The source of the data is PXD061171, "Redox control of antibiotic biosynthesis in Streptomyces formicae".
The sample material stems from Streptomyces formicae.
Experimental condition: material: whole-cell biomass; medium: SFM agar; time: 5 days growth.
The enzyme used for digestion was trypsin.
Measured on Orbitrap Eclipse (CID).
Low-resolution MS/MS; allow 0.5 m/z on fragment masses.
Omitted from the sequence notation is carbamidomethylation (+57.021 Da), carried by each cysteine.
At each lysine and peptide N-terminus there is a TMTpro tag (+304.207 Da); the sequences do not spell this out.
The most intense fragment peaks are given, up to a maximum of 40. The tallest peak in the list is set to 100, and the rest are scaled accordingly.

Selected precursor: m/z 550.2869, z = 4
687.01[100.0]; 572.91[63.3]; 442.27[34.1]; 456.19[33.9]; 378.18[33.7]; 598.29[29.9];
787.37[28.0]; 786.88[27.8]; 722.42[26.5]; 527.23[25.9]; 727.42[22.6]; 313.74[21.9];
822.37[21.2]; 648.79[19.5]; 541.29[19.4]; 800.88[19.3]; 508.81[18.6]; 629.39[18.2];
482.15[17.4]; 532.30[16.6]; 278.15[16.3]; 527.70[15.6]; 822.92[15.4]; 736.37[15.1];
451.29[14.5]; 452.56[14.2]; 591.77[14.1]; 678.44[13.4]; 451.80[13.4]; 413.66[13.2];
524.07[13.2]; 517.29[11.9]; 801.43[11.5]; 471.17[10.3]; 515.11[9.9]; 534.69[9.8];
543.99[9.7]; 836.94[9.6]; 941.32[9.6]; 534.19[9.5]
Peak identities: 456.19: y4, 527.23: y5 +A, 598.29: y6 +A, 413.66: y8^2 +VE, 941.32: y9 +D, 471.17: y9^2, 527.70: y10^2 +I, 591.77: y11^2 +Q, 648.79: y12^2 +N, 722.42: y13^2 +F, 482.15: y13^3, 787.37: y14^2 +E, 822.37: y15^2 +A, 442.27: b1 +H, 278.15: b2^2 +L, 313.74: b3^2 +A, 378.18: b4^2 +E, 451.80: b5^2 +F, 508.81: b6^2 +N, 572.91: b7^2 +Q, 629.39: b8^2 +I, 687.01: b9^2 +D, 736.37: b10^2 +V, 800.88: b11^2 +E
Suggested sequence: HLAEFNQIDVEAAGHSR
ID confidence: confident, 99%
PTMs: only the fixed ones
Formula: C89[13C]7H149N27[15N]2O30
Calculated mass: 2197.1201 Da
Precursor error: -0.7 ppm
Explained intensity: 73%
Bond coverage: 13 of 16
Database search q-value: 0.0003
Protein: Asparagine--tRNA ligase related protein (KY5_0488c, A0A291Q1Z2)
Residues: 122-138
Protein's organism: Streptomyces formicae
Neutral mass: 2197.118 Da
Order not fixed by the main ion series: G14-R17